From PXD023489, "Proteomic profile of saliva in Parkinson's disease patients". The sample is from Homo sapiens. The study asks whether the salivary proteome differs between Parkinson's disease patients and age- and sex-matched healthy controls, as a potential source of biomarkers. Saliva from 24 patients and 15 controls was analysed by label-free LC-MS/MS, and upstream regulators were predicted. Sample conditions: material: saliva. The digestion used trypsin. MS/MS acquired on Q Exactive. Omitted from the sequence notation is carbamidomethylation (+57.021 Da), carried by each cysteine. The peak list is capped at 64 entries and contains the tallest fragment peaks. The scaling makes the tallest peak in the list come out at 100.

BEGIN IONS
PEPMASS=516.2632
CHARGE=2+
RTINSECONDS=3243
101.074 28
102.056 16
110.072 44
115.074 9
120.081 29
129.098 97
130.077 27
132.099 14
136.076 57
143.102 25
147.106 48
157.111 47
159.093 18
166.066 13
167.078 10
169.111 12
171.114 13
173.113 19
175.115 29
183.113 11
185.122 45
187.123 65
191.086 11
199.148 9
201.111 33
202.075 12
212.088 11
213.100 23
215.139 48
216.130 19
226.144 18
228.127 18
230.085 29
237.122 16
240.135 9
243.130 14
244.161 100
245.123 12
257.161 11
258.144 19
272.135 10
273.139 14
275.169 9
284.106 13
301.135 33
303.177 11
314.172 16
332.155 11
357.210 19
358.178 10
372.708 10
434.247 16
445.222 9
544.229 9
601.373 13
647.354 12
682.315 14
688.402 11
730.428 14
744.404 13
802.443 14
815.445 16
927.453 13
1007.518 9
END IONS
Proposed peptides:
1. NDNSPFIPK: 0.65
What each peak is: 120.081 [imm F]; 244.161 [y2]; 601.373 [y5]; 688.402 [y6]; 802.443 [y7]